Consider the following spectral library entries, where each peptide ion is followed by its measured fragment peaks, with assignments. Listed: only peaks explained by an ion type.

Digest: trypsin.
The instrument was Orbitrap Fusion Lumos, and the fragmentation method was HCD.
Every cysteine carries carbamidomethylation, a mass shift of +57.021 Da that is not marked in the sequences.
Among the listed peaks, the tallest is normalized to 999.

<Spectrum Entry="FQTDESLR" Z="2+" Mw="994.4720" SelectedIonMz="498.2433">
<mz>84.045 86.097 101.072 102.055 120.081 158.093 173.129 175.120 201.124 245.078 248.141 259.109 276.136 288.205 375.237 377.184 415.706 486.269 489.240 504.280 619.307 702.344 720.355 830.404 831.389 848.414</mz>
<ab>38 92 19 17 999 11 17 83 14 12 16 126 221 21 77 15 96 13 39 132 113 23 630 14 109 44</ab>
<ann>"imm(E-18)" "imm(L/I)" "imm(Q)" "imm(E)" "imm(F)" "y1-17" "int(SL-28)" "y1" "int(SL)" "int(DE)" "a2" "b2-17" "b2" "y2" "y3" "b3" "y7-18^2" "y4-18" "parent-18^2" "y4" "y5" "y6-18" "y6" "y7-18" "y7-17" "y7"</ann>
</Spectrum>
Confidence in the match: 0.99